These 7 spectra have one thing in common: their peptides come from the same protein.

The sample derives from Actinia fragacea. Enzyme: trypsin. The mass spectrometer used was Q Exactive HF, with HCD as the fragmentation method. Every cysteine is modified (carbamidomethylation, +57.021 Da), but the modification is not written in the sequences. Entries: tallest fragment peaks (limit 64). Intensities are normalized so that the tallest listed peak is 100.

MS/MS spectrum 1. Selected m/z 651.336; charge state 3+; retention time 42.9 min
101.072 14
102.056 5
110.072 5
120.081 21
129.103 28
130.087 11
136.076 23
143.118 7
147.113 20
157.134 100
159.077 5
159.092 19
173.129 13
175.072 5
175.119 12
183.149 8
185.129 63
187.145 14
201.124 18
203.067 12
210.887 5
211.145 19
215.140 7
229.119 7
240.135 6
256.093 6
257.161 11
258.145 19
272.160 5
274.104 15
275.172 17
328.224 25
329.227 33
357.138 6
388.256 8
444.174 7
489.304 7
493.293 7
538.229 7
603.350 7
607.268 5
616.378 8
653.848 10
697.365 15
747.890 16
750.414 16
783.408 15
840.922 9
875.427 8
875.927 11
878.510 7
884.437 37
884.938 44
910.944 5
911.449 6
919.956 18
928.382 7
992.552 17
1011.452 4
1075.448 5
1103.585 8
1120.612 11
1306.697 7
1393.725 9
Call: LASDATSWQNKFNTLQK (confidence 0.99)
What each peak is: 157.134 a2 | 185.129 b2 | 884.938 y15²⁺+i | 884.437 y15²⁺ | 129.103 y1-H2O | 120.081 Imm-F | 147.113 y1 | 258.145 y2-NH3 | 159.092 Imm-W | 919.956 y16²⁺ | 275.172 y2 | 992.552 y8 | 747.890 y12²⁺ | 750.414 y6 | 697.365 y11²⁺ | 783.408 y13²⁺ | 274.104 int ASD | 101.072 Imm-Q | 187.145 int TL-CO | 203.067 int SD | 130.087 y1-NH3 | 875.927 y15-NH3²⁺ | 257.161 y2-H2O | 1120.612 y9 | 653.848 y10²⁺ | 840.922 y14²⁺ | 1393.725 y11 | 388.256 y3 | 875.427 y15-H2O²⁺ | 1103.585 y9-NH3 | 215.140 int TL | 603.350 y5 | 1306.697 y10 | 489.304 y4 | 878.510 y7 | 911.449 y16-NH3²⁺ | 256.093 int ASD-H2O | 159.077 int AS | 910.944 y16-H2O²⁺ | 272.160 b3 | 175.072 int SD-CO

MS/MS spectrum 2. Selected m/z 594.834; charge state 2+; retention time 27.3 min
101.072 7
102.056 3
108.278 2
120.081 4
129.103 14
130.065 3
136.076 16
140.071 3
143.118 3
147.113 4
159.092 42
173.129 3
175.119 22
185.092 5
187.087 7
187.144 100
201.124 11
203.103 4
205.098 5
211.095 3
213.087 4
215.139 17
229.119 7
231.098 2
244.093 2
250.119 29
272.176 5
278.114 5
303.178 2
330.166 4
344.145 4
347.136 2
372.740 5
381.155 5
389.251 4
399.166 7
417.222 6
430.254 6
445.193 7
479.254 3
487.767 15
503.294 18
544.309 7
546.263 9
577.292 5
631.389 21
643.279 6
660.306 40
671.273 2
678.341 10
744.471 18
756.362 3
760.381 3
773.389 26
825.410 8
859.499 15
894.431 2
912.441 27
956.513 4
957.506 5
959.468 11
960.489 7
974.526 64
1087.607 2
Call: TIDDLKNTIR (confidence 0.99)
What each peak is: 187.144 a2 | 974.526 y8 | 175.119 y1 | 631.389 y5 | 503.294 y4 | 744.471 y6 | 215.139 b2 | 487.767 y8²⁺ | 859.499 y7 | 201.124 int ID-CO | 544.309 y9²⁺ | 445.193 b4 | 229.119 int ID | 430.254 y7²⁺ | 957.506 y8-NH3 | 372.740 y6²⁺ | 389.251 y3 | 956.513 y8-H2O | 330.166 b3 | 344.145 int IDD | 479.254 y8-NH3²⁺ | 1087.607 y9
Probable co-eluting peptide: ETWLNENQR/2 at m/z 595.29, with 231.098 b2 | 303.178 y2 | 417.222 y3 | 546.263 y4 | 660.306 y5 | 773.389 y6 | 959.468 y7

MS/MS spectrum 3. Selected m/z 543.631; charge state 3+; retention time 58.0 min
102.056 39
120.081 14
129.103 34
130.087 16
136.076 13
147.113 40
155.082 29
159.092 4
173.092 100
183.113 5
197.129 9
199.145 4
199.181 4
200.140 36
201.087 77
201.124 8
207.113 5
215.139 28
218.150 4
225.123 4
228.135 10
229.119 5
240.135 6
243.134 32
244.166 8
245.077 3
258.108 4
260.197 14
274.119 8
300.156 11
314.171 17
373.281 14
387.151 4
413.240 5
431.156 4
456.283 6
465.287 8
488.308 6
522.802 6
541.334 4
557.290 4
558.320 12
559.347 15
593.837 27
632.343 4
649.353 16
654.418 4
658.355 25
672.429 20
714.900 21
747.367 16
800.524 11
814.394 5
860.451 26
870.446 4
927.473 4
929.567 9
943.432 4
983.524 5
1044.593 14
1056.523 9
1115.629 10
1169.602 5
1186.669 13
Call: AELEAADEKIADLLK (confidence 0.99)
What each peak is: 173.092 a2 | 201.087 b2 | 147.113 y1 | 102.056 Imm-E | 129.103 y1-H2O | 243.134 int EL | 215.139 int EL-CO | 593.837 y11²⁺ | 658.355 y12²⁺ | 714.900 y13²⁺ | 672.429 y6 | 314.171 b3 | 649.353 y12-H2O²⁺ | 130.087 y1-NH3 | 559.347 y5 | 260.197 y2 | 373.281 y3 | 1044.593 y9 | 1186.669 y11 | 558.320 y10²⁺ | 800.524 y7 | 300.156 int IAD | 1115.629 y10 | 929.567 y8 | 201.124 int DL-CO | 465.287 y8²⁺ | 488.308 y4 | 522.802 y9²⁺ | 456.283 y8-H2O²⁺ | 413.240 int IADL | 229.119 int DL | 258.108 int AAD | 225.123 int EL-H2O | 654.418 y6-H2O | 541.334 y5-H2O | 387.151 int EAAD | 245.077 int DE

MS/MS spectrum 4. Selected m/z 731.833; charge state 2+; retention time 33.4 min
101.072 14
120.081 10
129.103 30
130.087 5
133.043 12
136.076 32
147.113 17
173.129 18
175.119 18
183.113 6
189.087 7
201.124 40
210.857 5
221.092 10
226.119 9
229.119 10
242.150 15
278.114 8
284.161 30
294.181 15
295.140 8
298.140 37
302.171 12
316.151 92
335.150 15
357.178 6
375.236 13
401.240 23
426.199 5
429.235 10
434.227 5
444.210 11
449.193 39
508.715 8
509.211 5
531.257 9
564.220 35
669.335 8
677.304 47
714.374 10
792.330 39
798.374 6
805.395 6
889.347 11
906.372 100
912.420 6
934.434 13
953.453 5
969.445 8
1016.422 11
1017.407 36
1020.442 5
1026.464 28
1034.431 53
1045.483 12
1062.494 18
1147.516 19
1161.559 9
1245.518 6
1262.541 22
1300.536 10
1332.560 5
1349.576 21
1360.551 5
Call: ISDLQNDLDNCR (confidence 0.99)
What each peak is: 906.372 y7 | 316.151 b3 | 1034.431 y8 | 677.304 y5 | 201.124 b2 | 449.193 y3 | 792.330 y6 | 298.140 b3-H2O | 1017.407 y8-NH3 | 564.220 y4 | 401.240 a4 | 1262.541 y10 | 1349.576 y11 | 1147.516 y9 | 175.119 y1 | 173.129 a2 | 335.150 y2 | 242.150 int LQ | 101.072 Imm-Q | 133.043 Imm-C(cam) | 1016.422 y8-H2O | 889.347 y7-NH3 | 444.210 int SDLQ | 429.235 b4 | 229.119 int DL | 508.715 y8-H2O²⁺ | 1245.518 y10-NH3 | 183.113 b2-H2O | 357.178 int DLQ | 1332.560 y11-NH3 | 509.211 y8-NH3²⁺

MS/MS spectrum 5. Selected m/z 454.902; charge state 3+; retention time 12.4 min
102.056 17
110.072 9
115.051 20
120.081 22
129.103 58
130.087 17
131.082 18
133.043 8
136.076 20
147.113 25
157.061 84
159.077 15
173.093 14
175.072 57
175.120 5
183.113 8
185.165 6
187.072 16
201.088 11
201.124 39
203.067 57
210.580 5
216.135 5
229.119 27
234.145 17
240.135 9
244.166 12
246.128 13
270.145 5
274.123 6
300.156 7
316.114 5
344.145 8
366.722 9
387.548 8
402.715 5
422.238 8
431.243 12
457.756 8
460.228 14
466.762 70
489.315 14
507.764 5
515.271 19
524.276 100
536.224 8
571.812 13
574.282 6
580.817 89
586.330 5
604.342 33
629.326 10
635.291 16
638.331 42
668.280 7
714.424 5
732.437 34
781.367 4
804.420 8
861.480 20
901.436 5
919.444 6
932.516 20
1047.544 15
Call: SDLDAEKDRVSK (confidence 0.99)
What each peak is: 524.276 y9²⁺ | 580.817 y10²⁺ | 466.762 y8²⁺ | 129.103 y1-H2O | 203.067 b2 | 175.072 a2 | 638.331 y11²⁺ | 201.124 int DL-CO | 732.437 y6 | 604.342 y5 | 229.119 int DL | 147.113 y1 | 861.480 y7 | 932.516 y8 | 515.271 y9-H2O²⁺ | 102.056 Imm-E | 130.087 y1-NH3 | 234.145 y2 | 187.072 int DA | 159.077 int DA-CO | 1047.544 y9 | 173.093 int AE-CO | 489.315 y4 | 571.812 y10-H2O²⁺ | 431.243 y7²⁺ | 201.088 int AE | 629.326 y11-H2O²⁺ | 366.722 y6²⁺ | 422.238 y7-H2O²⁺ | 344.145 int DLD | 387.548 y10³⁺ | 457.756 y8-H2O²⁺ | 300.156 int LDA | 316.114 int DAE | 216.135 y2-H2O | 714.424 y6-H2O | 586.330 y5-H2O

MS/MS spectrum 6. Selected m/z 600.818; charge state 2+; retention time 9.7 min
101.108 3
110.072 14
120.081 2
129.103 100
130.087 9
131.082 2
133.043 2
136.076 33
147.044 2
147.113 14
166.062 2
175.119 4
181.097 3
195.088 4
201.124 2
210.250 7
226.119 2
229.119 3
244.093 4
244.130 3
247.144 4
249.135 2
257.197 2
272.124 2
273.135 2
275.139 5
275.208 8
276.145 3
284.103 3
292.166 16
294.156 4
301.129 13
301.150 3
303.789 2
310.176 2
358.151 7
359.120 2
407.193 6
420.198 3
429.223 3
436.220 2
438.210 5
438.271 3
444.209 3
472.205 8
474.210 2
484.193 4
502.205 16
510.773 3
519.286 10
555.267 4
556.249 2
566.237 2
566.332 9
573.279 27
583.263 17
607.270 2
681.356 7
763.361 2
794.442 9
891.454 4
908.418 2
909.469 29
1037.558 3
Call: YKDLDGAYKK (confidence 0.99)
What each peak is: 129.103 y1-H2O | 136.076 Imm-Y | 909.469 y8 | 292.166 b2 | 147.113 y1 | 519.286 y9²⁺ | 566.332 y5 | 794.442 y7 | 130.087 y1-NH3 | 275.208 y2 | 681.356 y6 | 407.193 b3 | 275.139 b2-NH3 | 244.093 int DGA | 891.454 y8-H2O | 438.271 y3 | 1037.558 y9 | 510.773 y9-NH3²⁺ | 101.108 Imm-K | 257.197 y2-H2O | 908.418 b8-H2O | 763.361 b7

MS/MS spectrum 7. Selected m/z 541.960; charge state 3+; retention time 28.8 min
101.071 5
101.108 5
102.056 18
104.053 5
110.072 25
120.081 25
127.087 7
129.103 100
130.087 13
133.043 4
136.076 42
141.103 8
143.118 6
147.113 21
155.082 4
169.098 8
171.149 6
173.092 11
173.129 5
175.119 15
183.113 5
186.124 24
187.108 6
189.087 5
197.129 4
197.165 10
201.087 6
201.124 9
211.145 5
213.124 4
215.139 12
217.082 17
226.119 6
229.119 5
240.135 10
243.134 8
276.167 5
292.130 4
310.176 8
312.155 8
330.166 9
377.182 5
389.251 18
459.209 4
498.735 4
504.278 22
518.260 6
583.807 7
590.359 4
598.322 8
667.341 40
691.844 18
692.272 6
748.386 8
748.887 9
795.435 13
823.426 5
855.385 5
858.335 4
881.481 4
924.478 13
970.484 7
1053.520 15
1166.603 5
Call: KLSEIEEKYDLTR (confidence 0.99)
What each peak is: 136.076 Imm-Y | 667.341 y5 | 186.124 y3-H2O²⁺ | 504.278 y4 | 691.844 y11²⁺ | 389.251 y3 | 102.056 Imm-E | 175.119 y1 | 1053.520 y8 | 795.435 y6 | 924.478 y7 | 330.166 int LSE | 748.887 y12²⁺+i | 748.386 y12²⁺ | 312.155 int LSE-H2O | 583.807 y9²⁺ | 518.260 y8-H2O²⁺ | 1166.603 y9 | 101.108 a1 | 276.167 y2 | 459.209 int SEIE

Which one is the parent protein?
Major antigen-like (LOC116302485, A0A6P8ILG1, Actinia tenebrosa).